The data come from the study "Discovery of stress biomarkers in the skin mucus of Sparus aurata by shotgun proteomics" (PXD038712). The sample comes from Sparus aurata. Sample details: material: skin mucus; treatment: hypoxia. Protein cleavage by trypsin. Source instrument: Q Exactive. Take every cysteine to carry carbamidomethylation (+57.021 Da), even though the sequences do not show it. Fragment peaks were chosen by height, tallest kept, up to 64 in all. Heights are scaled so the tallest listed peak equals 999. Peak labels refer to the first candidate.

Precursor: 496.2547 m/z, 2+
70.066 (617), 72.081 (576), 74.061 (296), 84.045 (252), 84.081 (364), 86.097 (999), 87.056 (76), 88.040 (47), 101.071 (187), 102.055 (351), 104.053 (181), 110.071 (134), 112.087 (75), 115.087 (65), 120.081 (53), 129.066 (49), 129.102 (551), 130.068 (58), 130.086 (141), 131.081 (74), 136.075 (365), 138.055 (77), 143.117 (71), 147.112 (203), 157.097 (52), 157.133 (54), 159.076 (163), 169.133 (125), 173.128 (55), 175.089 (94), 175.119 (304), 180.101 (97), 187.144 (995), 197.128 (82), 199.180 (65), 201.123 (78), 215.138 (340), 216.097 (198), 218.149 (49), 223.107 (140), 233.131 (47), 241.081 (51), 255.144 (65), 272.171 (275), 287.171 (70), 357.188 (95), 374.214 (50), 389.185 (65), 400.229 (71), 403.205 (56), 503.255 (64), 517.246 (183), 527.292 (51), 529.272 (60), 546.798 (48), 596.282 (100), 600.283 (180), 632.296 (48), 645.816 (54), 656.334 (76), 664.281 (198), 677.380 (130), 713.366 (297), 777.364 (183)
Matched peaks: 86.10 Imm-L/I; 187.14 a2; 215.14 b2; 175.12 y1; 713.37 y6-CH4SO; 74.06 a1; 664.28 y5; 517.25 y4; 777.36 y6; 104.05 Imm-M; 600.28 y5-CH4SO; 357.19 y6-CH4SO++; 197.13 b2-H2O; 87.06 Imm-N; 112.09 Imm-R-NH3; 389.19 y6++; 403.21 y3
Shortlist:
1) TLLM[Oxidation]NNNR (very strong)
Modifications: oxidation on M4
Precursor error: +3.2 ppm
Explained intensity: 41%
From protein: Small nuclear ribonucleoprotein polypeptide A' (SNRPA1, A0A671UBW3)
Position in protein: 68-75
Neutral mass: 990.495 Da
Order not shown by the fragments: T1-L2
Apparently also in the isolation window: RQLEEAEEEAQR, charge 3, m/z 496.57; its peaks: 374.21 y3; 503.26 y4; 527.29 b4; 632.30 y5; 656.33 b5